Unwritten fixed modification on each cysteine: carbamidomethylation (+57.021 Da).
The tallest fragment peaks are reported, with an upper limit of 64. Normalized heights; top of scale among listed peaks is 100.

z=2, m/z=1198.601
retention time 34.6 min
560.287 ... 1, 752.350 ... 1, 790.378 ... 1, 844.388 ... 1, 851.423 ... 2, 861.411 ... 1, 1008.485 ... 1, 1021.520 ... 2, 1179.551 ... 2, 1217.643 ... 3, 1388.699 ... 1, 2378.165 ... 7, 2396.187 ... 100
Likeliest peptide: QNFAVTEAFGNPVGIVQSTSSDK (0.90)
Molecular formula: C104H162N28O37; Backbone bonds with an ion: 8 of 22; Peptide ends: one end was not made by the enzyme
Ion assignments:
560.287 ... 1 [b5], 752.350 ... 1 [y7], 790.378 ... 1 [b7], 844.388 ... 1 [b8-NH3], 851.423 ... 2 [y8], 861.411 ... 1 [b8], 1008.485 ... 1 [b9], 1021.520 ... 2 [y10], 1179.551 ... 2 [b11], 1217.643 ... 3 [y12], 1388.699 ... 1 [y14], 2378.165 ... 7 [unassigned], 2396.187 ... 100 [precursor]

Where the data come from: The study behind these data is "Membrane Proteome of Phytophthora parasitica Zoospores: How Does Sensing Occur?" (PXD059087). The sample under study is from Phytophthora nicotianae. Peptides were produced with trypsin as the protease. For these measurements the instrument was timsTOF Pro.